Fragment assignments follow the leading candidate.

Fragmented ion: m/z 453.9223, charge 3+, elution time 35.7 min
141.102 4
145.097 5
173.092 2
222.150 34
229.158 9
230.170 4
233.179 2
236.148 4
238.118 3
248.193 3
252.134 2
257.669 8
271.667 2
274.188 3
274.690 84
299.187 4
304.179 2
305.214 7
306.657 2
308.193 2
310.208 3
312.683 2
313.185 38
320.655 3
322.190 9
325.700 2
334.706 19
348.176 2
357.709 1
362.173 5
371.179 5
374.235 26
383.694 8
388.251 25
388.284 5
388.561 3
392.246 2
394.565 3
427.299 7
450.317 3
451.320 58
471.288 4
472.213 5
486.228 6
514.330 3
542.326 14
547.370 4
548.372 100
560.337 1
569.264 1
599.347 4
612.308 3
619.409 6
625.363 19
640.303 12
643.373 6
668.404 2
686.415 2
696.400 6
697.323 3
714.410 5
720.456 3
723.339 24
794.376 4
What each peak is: 451.320 = y1 +K(+304.21), 548.372 = y2 +P, 274.690 = y2++, 619.409 = y3 +A, 310.208 = y3++, 720.456 = y4 +T, 472.213 = b1 +(+304.21)-S(+79.97), 569.264 = b2 +P, 640.303 = b3 +A, 471.288 = b2-H3PO4, 542.326 = b3-H3PO4, 643.373 = b4-H3PO4, 723.339 = b4-H2O, 714.410 = b5-H3PO4, 794.376 = b5-H2O, 612.308 = a3, 145.097 = int AT-CO, 173.092 = int AT, 305.214 = tag ion
Leading candidate: (+304.21)-S(+79.97)PATAPK(+304.21)
Confidence in the match: probable, 85%
Runners-up: none
Modifications: a TMTpro tag on the N-terminus, phosphorylation on S1 and a TMTpro tag on K7
Elemental formula: C45[13C]14H101N10[15N]4O19P
Calculated mass: 1358.7456 Da
Error: -0.4 ppm
Bonds covered: 6 of 6
Neutral mass: 1358.745 Da

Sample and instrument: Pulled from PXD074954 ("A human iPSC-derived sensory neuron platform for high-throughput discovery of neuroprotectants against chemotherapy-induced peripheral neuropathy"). The sample was prepared from Homo sapiens. Sample details: run type: fraction series; extract: Fe-NTA phosphopeptide enrichment; fraction: 18. Digestion of the proteins employed trypsin. Fragmentation by HCD; spectra measured on Orbitrap Ascend.